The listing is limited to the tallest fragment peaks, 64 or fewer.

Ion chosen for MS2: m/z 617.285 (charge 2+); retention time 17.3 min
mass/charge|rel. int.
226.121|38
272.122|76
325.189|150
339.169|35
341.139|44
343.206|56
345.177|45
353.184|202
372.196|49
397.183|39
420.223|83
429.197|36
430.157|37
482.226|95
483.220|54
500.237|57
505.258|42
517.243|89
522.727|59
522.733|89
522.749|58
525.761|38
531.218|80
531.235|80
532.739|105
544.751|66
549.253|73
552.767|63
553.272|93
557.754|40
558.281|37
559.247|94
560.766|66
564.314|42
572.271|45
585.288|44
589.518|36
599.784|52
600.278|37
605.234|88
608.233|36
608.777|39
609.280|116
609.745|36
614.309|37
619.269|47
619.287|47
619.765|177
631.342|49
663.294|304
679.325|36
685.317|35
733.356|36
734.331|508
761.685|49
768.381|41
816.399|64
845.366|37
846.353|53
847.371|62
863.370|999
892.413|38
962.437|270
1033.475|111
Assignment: EAAVEANEDGTK (confident, 99%)
Matched intensity: 55%
Backbone bonds with an ion: 7 of 11
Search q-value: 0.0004
Precursor neutral mass: 1232.555 Da
Order not fixed by the main ion series: E8-K12
Fragment ions:
- y5, 549.253
- y6, 663.294
- y7, 734.331
- y8, 863.370
- y9, 962.437
- y10, 1033.475
- y10 2+, 517.243
- y11 2+, 552.767
- b3, 272.122
- b5, 500.237
- b7, 685.317
- y5-H2O, 531.235
- y8-H2O, 845.366
- y8-NH3, 846.353
- b4-H2O, 353.184
- b5-H2O, 482.226
- b6-H2O, 553.272
- precursor-NH3 2+, 608.777
- int. ANED, 430.157

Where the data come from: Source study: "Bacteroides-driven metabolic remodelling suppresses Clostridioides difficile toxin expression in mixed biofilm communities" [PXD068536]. The sample was taken from Phocaeicola dorei CL02T00C15. Recorded for this sample: strain: CL02T00C15; medium: SAB+ broth. Protease: trypsin. Measured on timsTOF Pro.